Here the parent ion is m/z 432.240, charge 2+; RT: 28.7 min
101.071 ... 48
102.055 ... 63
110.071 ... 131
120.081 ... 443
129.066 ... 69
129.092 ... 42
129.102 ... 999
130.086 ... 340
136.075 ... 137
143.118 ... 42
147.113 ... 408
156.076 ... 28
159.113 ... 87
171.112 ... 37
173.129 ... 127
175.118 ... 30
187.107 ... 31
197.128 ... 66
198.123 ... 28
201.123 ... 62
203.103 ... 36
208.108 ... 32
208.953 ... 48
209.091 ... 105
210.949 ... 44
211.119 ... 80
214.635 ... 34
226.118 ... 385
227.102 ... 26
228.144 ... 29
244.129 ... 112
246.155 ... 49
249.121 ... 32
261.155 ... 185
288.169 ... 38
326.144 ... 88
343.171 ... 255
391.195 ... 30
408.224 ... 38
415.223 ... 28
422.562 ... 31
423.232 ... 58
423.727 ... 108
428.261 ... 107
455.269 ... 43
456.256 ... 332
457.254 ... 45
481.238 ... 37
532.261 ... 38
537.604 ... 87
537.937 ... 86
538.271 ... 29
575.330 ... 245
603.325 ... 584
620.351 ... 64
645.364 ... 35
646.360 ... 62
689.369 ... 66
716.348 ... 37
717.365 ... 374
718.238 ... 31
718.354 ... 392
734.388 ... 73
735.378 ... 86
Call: ARDIFNK (prob. 0.98)
Modifications: none; Elemental formula: C38H62N12O11; Calculated monoisotopic mass: 862.4661 Da; Matched intensity: 61%; Backbone bonds with an ion: 5 of 6; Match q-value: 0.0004; Protein match: Non-selective voltage-gated ion channel VDAC2 (VDAC2, P45880); Protein's organism: Homo sapiens; Specificity: one end was not made by the enzyme; Order not shown by the fragments: A1-R2
What each peak is: {"imm. F": 120.081, "y1-H2O": 129.102, "y1-NH3": 130.086, "y1": 147.113, "b2-NH3": 211.119, "b2": 228.144, "y2-NH3": 244.129, "y2": 261.155, "b3-NH3": 326.144, "b3": 343.171, "y3-NH3": 391.195, "y3": 408.224, "parent-H2O(2+)": 423.232, "parent-NH3(2+)": 423.727, "a4": 428.261, "b4": 456.256, "a5": 575.330, "b5": 603.325, "a6": 689.369, "b6": 717.365}

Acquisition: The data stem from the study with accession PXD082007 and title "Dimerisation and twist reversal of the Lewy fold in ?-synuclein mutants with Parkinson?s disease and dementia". Sample from Homo sapiens. The sample: material: brain; extract: sarkosyl-insoluble fraction; method: label-free LC-MS/MS, Q Exactive Plus. Peptides were produced with trypsin as the protease. Peptides were fragmented with HCD.